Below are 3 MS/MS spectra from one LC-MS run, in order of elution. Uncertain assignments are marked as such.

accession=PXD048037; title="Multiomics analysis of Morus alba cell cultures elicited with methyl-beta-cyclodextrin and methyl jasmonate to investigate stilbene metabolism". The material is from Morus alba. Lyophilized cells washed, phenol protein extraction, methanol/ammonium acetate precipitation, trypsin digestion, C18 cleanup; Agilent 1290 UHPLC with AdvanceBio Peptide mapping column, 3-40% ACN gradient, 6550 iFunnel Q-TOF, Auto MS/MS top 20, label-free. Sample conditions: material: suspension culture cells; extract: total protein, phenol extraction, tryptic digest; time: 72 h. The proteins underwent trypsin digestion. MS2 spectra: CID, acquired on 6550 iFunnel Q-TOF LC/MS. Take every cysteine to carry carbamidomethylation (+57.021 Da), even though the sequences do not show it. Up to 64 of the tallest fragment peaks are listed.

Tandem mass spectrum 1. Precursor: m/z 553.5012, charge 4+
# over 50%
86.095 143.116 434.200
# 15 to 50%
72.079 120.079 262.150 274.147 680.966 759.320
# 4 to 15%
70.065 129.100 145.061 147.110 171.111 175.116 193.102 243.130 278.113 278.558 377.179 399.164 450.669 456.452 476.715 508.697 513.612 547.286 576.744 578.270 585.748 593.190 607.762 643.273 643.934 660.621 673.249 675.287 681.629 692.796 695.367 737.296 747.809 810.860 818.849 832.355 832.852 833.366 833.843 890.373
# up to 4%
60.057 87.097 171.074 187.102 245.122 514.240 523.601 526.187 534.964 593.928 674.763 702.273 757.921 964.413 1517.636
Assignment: GILGYTEEDVVSTDFIGDSR with a calcium ion in place of two protons (+37.947 Da); the site is not settled
Posterior probability: 40%
Runners-up: something else (prob. 60%)
Annotated peaks:
72.079  immonium V
86.095  immonium L/I
87.097  immonium L/I isotope
120.079  immonium F
143.116  a2
171.111  b2
175.116  y1
245.122  y2-NH3
262.150  y2
274.147  y5^2+
377.179  y3
434.200  y4
547.286  y5
964.413  y17^2+
1517.636  b14

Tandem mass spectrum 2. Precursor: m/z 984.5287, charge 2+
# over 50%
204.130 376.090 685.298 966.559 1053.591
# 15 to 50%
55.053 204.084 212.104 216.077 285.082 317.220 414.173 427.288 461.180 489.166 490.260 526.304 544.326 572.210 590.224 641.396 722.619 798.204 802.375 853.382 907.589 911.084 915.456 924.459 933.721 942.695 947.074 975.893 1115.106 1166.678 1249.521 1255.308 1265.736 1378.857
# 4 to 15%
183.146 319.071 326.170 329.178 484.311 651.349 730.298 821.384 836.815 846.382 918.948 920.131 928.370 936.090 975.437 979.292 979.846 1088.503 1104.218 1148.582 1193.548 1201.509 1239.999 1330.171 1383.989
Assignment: [Carbamyl]-DCGLTIVLSPEVPNLIGK
Posterior probability: 90%
Runners-up: none in contention
Annotated peaks:
212.104  internal PN
317.220  y3
319.071  b2
326.170  internal PEV
376.090  b3
427.288  internal LTIV
572.210  b5-H2O
590.224  b5
641.396  y6
685.298  b6-H2O
802.375  b7
915.456  b8
966.559  y9
1053.591  y10
1166.678  y11
1265.736  y12

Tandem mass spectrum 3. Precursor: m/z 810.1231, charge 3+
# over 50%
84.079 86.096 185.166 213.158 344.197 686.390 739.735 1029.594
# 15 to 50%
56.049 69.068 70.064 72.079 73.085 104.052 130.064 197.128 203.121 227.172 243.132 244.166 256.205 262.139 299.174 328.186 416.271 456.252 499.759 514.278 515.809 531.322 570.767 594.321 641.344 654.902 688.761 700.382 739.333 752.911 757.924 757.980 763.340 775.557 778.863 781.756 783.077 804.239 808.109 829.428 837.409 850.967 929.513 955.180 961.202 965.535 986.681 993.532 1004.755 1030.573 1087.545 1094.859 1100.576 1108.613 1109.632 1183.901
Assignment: LVMVGAPEKPLELPVFPLLMGR plus a sodium ion in place of a proton (+21.982 Da), site not determined
Posterior probability: 40%
Runners-up: something else (prob. 60%)
Annotated peaks:
70.064  immonium P
72.079  immonium V
86.096  immonium L/I
104.052  immonium M
185.166  a2
213.158  b2
344.197  b3
686.390  y6
700.382  b13^2+
929.513  y16^2+
993.532  y18^2+
1029.594  y9
1108.613  y20^2+